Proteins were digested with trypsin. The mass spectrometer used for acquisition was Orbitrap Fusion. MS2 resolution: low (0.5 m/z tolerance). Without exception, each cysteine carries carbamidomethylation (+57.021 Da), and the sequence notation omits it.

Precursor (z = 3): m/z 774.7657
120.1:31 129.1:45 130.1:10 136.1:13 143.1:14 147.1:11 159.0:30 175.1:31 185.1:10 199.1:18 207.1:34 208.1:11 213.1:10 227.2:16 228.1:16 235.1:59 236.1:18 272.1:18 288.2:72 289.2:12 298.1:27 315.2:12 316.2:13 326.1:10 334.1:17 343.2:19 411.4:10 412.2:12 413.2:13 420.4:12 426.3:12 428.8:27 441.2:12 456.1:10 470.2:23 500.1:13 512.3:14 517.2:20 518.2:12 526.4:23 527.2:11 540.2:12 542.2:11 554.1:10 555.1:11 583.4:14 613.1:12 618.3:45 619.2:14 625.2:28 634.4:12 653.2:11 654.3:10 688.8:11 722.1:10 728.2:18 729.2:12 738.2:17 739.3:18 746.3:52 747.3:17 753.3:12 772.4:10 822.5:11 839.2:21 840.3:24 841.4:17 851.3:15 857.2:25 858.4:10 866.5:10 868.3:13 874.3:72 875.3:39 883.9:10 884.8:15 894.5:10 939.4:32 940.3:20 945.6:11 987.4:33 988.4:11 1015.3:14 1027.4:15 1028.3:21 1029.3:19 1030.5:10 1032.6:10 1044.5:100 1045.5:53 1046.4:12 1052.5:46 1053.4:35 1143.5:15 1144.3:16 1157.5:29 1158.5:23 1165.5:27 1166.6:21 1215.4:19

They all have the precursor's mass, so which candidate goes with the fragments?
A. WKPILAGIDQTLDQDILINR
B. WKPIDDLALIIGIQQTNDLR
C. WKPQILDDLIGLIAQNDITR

Selected: B, WKPIDDLALIIGIQQTNDLR.

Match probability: 99%
Marked peaks: 175.1 (y1), 288.2 (y2), 517.2 (y4), 618.3 (y5), 746.3 (y6), 874.3 (y7), 987.4 (y8), 1044.5 (y9), 1157.5 (y10), 315.2 (b2), 412.2 (b3), 207.1 (b3²⁺), 868.3 (b7), 939.4 (b8), 470.2 (b8²⁺), 1052.5 (b9), 1165.5 (b10), 583.4 (b10²⁺), 298.1 (b2-NH3), 738.2 (b6-NH3), 159.0 (imm. W), 619.2 (y5 13C), 747.3 (y6 13C), 875.3 (y7 13C), 940.3 (b8 13C), 988.4 (y8 13C), 1045.5 (y9 13C), 1053.4 (b9 13C), 1158.5 (y10 13C), 1166.6 (b10 13C)